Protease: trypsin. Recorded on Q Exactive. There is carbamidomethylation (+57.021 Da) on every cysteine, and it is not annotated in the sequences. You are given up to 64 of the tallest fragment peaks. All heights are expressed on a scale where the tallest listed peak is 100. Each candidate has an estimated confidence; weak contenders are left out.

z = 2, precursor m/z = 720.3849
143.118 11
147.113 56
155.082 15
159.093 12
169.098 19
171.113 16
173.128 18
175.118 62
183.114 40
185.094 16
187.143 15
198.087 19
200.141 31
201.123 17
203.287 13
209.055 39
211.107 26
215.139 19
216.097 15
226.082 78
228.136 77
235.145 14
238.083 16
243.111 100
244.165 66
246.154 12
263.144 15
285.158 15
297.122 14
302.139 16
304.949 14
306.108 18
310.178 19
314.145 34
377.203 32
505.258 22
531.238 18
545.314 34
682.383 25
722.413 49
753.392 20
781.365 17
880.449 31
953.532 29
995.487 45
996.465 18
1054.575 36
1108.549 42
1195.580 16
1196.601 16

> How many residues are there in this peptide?
14 residues in total.

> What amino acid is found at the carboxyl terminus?
The residue is lysine (K).

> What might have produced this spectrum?
LGNTTSLAHGPFPK
P(correct): 0.99

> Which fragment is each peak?
a2+ 143.118; y1+ 147.113; b2+ 171.113; y2+ 244.165; b3+ 285.158; y7++ 377.203; y5+ 545.314; y7+ 753.392; y9+ 953.532; y10+ 1054.575; b12+ 1196.601

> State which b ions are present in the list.
b2, b3 and b12.

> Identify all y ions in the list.
y1, y2, y5, y7, y9 and y10.

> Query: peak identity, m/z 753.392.
That peak, m/z 753.392, is y7+: the last 7 residues (AHGPFPK), charge 1+.

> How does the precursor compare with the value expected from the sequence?
Theoretical m/z 720.3857; mass error -1.1 ppm.